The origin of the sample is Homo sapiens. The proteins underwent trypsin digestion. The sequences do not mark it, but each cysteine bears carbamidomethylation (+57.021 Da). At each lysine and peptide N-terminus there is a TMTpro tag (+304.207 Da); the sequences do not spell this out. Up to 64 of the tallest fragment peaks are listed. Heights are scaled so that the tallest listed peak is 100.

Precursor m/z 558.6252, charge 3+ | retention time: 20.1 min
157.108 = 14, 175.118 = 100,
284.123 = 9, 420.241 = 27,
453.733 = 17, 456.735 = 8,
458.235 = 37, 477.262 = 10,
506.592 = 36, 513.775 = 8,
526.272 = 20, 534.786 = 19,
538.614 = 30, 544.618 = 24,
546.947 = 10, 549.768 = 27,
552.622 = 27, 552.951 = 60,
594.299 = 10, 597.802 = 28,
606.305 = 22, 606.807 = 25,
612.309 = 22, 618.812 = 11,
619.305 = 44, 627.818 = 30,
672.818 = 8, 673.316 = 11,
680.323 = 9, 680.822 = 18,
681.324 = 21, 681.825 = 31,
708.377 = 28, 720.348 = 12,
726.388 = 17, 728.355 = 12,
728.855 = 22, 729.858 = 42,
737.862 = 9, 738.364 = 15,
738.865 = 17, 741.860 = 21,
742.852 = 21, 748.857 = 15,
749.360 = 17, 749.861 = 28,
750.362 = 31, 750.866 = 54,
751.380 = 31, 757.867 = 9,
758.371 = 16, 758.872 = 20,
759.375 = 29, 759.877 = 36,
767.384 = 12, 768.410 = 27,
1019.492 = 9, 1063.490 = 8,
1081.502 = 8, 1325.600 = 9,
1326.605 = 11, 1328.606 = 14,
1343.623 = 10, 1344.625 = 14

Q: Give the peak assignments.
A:
y1: 175.12
y4: 458.24
y7: 768.41
y10++: 534.79
y12++: 627.82
b1: 420.24
b2: 477.26
b3: 606.31
b5: 750.36
b6++: 453.73
y1-H2O: 157.11
y7-NH3: 751.38
y10-NH3++: 526.27
y12-H2O++: 618.81
y12-NH3++: 619.31
b12-NH3++: 741.86
prec-H2O+++: 552.62
prec-NH3+++: 552.95
int. PGE: 284.12
int. PGRPGE: 594.30

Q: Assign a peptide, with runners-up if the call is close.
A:
#1 DGESGRPGRPGER, probability 99%